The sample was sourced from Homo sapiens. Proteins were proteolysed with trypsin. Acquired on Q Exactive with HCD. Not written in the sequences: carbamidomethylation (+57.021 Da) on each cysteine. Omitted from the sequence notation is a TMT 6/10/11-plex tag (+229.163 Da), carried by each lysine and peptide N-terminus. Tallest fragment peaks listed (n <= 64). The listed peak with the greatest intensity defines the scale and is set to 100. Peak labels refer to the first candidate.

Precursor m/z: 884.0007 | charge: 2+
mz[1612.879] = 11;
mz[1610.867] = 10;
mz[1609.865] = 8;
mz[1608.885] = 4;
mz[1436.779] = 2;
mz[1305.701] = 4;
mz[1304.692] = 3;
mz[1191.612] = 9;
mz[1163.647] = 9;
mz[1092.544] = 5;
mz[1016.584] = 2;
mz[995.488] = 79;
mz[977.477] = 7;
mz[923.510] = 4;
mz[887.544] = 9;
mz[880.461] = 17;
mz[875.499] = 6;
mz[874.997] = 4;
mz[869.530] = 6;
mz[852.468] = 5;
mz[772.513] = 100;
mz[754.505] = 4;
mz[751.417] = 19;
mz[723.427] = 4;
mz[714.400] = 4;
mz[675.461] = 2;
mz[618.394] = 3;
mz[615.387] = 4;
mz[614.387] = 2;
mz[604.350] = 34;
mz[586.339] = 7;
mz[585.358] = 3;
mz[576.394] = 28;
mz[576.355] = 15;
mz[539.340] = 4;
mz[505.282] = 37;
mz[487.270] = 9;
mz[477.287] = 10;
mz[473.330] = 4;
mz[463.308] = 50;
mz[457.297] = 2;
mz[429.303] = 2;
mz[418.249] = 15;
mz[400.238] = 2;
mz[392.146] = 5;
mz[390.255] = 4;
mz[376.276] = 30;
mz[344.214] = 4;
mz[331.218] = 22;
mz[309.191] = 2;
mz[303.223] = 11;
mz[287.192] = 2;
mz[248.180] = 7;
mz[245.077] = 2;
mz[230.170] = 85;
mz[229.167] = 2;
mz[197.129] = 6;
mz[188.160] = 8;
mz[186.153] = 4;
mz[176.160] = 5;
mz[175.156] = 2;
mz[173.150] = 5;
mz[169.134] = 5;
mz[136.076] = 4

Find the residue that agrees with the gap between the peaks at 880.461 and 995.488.
The gap comes to 115.027. The residue that fits is aspartate (D), residue mass 115.027.

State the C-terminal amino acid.
Lysine (K)

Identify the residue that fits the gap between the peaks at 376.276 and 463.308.
The distance between the peaks is 87.032, which fits the residue mass of serine (S), 87.032.

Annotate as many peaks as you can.
376.28 y1 +K; 463.31 y2 +S; 576.39 y3 +I; 675.46 y4 +V; 772.51 y5 +P; 887.54 y6 +D; 1016.58 y7 +E; 1163.65 y8 +F; 1436.78 y11 +SSV; 331.22 b1 +T; 418.25 b2 +S; 505.28 b3 +S; 604.35 b4 +V; 751.42 b5 +F; 880.46 b6 +E; 995.49 b7 +D; 1092.54 b8 +P; 1191.61 b9 +V; 1304.69 b10 +I; 754.51 y5-H2O; 869.53 y6-H2O; 400.24 b2-H2O; 487.27 b3-H2O; 586.34 b4-H2O; 977.48 b7-H2O; 303.22 a1; 390.26 a2; 477.29 a3; 576.36 a4; 723.43 a5; 852.47 a6; 875.00 prec-H2O++; 169.13 int. PV-CO; 197.13 int. PV; 245.08 int. ED; 392.15 int. FED; 230.17 intact tag; 875.50 prec-H2O++ M+1; 1305.70 b10 M+1

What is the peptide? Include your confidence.
TSSVFEDPVISK (confidence 0.99)

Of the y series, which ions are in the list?
y1, y2, y3, y4, y5, y6, y7, y8 and y11.